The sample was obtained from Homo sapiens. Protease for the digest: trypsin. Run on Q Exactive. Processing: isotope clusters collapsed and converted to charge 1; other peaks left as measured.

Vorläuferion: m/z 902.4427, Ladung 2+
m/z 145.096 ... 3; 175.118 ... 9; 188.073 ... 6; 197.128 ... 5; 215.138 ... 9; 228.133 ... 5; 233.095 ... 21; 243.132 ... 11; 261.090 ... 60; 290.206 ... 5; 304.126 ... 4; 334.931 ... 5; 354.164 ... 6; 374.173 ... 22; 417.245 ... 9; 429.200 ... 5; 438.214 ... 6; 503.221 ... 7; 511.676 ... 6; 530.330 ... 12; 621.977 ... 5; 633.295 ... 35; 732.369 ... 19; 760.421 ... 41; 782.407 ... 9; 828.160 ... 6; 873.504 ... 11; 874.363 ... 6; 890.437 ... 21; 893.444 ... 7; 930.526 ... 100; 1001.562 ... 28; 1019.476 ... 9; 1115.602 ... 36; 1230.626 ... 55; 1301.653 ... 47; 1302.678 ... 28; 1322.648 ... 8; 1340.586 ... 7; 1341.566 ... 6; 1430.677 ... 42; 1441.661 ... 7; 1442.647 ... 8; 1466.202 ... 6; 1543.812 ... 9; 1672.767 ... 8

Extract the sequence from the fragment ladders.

Precursor (2+) at m/z 902.4427: neutral mass 1802.871 Da.

y series, read from the C-terminus, starting from water plus a proton (19.018):
y1 175.118: +156.100 = R
y3 417.245: +242.127 = a gap that fits E + L/I, or K + N (order open)
y4 530.330: +113.085 = L/I
y6 760.421: +230.091 = a gap that fits E + T, or M + V (order open)
y7 873.504: +113.083 = L/I
y8 930.526: +57.022 = G
y9 1001.562: +71.036 = A
y10 1115.602: +114.040 = N
y11 1230.626: +115.024 = D
y12 1301.653: +71.027 = A
Taking the last y ion from MH+ leaves 502.23 = a stretch that the mass alone does not identify

b series, N-terminal end first, starting from the mass of a proton (1.007):
b2 261.090: +260.083 = a gap that fits E + M (order open)
b3 374.173: +113.083 = L/I
b4 503.221: +129.048 = E
b ion 874.363: +371.142 = a stretch that the mass alone does not identify

Together the steps give {260.083}LEADNAGL{230.091}L{242.127}R, with each open stretch written as its mass. Each L may be isoleucine.

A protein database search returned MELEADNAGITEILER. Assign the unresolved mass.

260.083 = ME (calculated 260.083)
230.091 = TE (calculated 230.090)
242.127 = LE (calculated 242.127)
Whole peptide: calculated 1802.872 Da, measured 1802.871.

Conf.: very high, 99%
Peak labels: y1+ 175.118, IT-H2O internal 197.128, IT internal 215.138, a2+ 233.095, EL internal 243.132, b2+ 261.090, b3+ 374.173, y3+ 417.245, LEAD internal 429.200, b4+ 503.221, y4+ 530.330, y6+ 760.421, y7+ 873.504, b8+ 874.363, precursor-H2O++ 893.444, y8+ 930.526, y9+ 1001.562, y10+ 1115.602, y11+ 1230.626, y12+ 1301.653, y14+ 1543.812